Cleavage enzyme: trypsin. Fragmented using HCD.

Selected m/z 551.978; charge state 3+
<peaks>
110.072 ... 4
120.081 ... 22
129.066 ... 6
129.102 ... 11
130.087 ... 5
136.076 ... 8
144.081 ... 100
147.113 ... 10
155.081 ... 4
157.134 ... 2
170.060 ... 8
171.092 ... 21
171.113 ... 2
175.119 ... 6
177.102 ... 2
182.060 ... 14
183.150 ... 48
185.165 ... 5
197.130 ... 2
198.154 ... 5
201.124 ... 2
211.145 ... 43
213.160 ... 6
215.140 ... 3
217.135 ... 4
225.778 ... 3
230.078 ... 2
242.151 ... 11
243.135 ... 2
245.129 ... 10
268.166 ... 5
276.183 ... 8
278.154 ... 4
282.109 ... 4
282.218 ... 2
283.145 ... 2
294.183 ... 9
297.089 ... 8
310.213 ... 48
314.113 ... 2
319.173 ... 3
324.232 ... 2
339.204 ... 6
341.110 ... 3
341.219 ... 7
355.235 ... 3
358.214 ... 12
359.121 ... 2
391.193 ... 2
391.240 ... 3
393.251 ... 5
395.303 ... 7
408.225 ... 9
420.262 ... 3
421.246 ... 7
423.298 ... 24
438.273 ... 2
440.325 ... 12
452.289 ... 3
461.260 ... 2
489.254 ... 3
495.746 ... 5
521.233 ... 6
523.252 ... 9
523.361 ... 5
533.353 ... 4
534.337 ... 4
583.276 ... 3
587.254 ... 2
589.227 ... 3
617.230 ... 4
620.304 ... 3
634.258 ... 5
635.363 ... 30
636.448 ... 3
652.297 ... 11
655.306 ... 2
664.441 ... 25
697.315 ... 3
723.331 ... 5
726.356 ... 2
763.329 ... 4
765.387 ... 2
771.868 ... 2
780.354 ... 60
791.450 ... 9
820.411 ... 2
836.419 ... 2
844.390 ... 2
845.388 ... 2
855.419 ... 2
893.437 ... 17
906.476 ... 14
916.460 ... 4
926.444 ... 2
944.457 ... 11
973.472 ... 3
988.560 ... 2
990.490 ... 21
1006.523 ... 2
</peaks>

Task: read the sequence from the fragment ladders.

Precursor (3+) at m/z 551.978: neutral mass 1652.912 Da.

y ions: C-terminus first, starting mass water plus a proton (19.018):
y1 147.113: +128.095 = K
y2 294.183: +147.070 = F
y3 408.225: +114.042 = N
y4 523.252: +115.027 = D
y5 652.297: +129.045 = E
y6 723.331: +71.034 = A
y7 780.354: +57.023 = G
y8 893.437: +113.083 = L/I
y9 990.490: +97.053 = P
From the last y ion up to MH+: 663.43 = residues left unassigned

b ions in order from the N-terminus, measured from a proton (1.007):
b2 211.145: +210.138 = possibly L/I + P
b3 310.213: +99.068 = V
b4 423.298: +113.085 = L/I
b6 664.441: +241.143 = possibly L/I + Q

From these steps alone: <210.138>VL<241.143>PLGAEDNFK. Leu and Ile weigh the same, so both are written L.

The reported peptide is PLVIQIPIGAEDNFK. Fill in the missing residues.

The gap of 210.138 is PL, calculated 210.137.
The gap of 241.143 is QI, calculated 241.143.
Calculated mass 1652.914 Da; observed 1652.912 Da.

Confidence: 0.99
Annotated peaks: 120.081 -> imm F; 129.066 -> int. GA; 129.102 -> y(1)-H2O; 130.087 -> y(1)-NH3; 147.113 -> y(1); 171.113 -> int. IG; 183.150 -> a(2); 185.165 -> int. LV-CO; 211.145 -> b(2); 213.160 -> int. LV; 230.078 -> int. DN; 242.151 -> int. IQ; 268.166 -> int. PIG; 282.218 -> a(3); 294.183 -> y(2); 310.213 -> b(3); 324.232 -> int. IPI; 339.204 -> int. QIP; 341.110 -> int. EDN-H2O; 341.219 -> int. VIQ; 355.235 -> int. IQI; 359.121 -> int. EDN; 395.303 -> a(4); 408.225 -> y(3); 423.298 -> b(4); 452.289 -> int. IQIP; 495.746 -> y(9)++; 523.252 -> y(4); 583.276 -> int. PIGAED; 636.448 -> a(6); 652.297 -> y(5); 664.441 -> b(6); 723.331 -> y(6); 763.329 -> y(7)-NH3; 780.354 -> y(7); 893.437 -> y(8); 973.472 -> y(9)-NH3; 990.490 -> y(9)